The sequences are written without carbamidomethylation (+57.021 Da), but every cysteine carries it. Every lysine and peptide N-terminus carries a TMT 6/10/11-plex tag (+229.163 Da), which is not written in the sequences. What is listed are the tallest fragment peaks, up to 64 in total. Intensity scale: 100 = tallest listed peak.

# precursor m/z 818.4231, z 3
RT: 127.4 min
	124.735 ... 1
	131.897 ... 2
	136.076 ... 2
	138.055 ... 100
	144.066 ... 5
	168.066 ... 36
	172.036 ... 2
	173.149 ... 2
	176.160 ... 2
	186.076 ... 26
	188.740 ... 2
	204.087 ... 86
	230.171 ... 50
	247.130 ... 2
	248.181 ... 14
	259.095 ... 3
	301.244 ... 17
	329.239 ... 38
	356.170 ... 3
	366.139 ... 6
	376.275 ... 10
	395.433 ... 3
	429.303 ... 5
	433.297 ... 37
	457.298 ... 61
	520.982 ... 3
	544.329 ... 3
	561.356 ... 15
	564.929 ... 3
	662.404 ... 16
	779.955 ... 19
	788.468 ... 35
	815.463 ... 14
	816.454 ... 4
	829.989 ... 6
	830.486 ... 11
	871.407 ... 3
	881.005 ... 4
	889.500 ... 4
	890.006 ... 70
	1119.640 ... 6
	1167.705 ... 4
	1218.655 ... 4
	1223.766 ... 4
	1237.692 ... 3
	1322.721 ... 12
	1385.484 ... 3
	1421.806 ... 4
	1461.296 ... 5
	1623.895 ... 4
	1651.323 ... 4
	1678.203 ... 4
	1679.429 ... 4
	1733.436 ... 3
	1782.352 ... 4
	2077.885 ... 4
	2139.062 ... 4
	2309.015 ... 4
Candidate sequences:
* VQPFNVTQGK with an N-glycan of about 876 Da, composition not settled, taking the precursor as the M+1 isotope peak | strong
Annotated peaks:
  376.28 y1
  433.30 y2
  561.36 y3
  662.40 y4
  1119.64 y8
  329.24 b1
  457.30 b2
  815.46 b5
  544.33 y3-NH3
  301.24 a1
  429.30 a2
  138.06 ox HexNAc fragment
  144.07 ox HexNAc fragment
  168.07 ox HexNAc-2H2O
  186.08 ox HexNAc-H2O
  204.09 ox HexNAc
  366.14 ox HexHexNAc
  788.47 Y0^2
  890.01 Y1^2
  230.17 whole tag

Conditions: Biological source: Homo sapiens. The protease here was trypsin. Setup: Q Exactive, HCD.